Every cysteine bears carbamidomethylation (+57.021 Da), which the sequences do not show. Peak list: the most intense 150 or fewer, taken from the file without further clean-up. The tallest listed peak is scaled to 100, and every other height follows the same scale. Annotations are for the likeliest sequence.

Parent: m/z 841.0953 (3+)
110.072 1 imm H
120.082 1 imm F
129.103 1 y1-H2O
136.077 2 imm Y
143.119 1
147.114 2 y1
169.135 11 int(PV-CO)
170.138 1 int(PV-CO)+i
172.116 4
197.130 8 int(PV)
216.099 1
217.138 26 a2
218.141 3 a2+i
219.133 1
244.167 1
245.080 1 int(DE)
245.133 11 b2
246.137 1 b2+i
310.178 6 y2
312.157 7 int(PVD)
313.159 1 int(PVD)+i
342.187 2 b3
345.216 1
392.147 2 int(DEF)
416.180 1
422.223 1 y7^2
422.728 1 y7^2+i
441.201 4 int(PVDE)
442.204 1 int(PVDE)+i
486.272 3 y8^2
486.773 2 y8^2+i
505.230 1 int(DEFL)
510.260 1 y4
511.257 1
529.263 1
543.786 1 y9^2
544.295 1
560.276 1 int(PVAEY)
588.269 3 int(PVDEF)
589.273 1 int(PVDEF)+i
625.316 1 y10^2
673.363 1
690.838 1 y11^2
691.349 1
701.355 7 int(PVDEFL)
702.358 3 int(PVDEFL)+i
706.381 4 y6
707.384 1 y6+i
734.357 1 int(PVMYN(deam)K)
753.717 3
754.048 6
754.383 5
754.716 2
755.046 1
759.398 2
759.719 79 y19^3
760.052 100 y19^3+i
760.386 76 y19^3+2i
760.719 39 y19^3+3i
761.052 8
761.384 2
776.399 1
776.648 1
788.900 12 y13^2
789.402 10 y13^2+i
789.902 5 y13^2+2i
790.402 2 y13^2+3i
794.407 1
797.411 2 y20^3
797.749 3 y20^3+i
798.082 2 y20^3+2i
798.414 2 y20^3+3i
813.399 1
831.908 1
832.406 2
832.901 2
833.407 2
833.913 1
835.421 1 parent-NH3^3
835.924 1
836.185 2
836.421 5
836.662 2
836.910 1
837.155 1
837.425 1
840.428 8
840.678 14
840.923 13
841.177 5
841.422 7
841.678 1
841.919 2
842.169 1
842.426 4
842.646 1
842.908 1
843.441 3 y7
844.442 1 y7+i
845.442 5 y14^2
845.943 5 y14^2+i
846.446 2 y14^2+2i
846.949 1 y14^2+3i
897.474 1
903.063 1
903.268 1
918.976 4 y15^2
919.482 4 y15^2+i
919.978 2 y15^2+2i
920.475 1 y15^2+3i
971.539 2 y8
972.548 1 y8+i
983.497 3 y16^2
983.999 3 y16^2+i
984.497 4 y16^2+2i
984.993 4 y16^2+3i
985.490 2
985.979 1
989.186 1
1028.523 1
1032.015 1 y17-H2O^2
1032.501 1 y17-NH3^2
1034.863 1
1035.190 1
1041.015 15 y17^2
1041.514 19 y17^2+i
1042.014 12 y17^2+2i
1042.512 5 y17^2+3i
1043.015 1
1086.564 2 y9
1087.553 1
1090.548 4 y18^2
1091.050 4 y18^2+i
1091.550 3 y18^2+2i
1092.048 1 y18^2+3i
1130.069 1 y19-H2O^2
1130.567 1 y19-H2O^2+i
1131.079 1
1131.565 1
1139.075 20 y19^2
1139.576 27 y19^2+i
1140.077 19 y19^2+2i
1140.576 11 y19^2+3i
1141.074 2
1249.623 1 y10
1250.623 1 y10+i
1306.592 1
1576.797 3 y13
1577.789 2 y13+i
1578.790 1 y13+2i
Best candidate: MLPVDEFLPVMYN(deam)KHPVAEYK, very high
Molecular formula: C118H177N25O32S2; Mass error: +8.2 ppm; Bond coverage: 17 of 20; Protein match: Procollagen galactosyltransferase 2 (COLGALT2, Q8IYK4); Protein positions: 519-539; Species: Homo sapiens; Precursor neutral mass: 2520.264 Da; Residues the ladder does not order: P9-V10, P16-V17, A18-E19

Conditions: Sample species: Homo sapiens. The digestion used trypsin. Precursor fragmentation: HCD.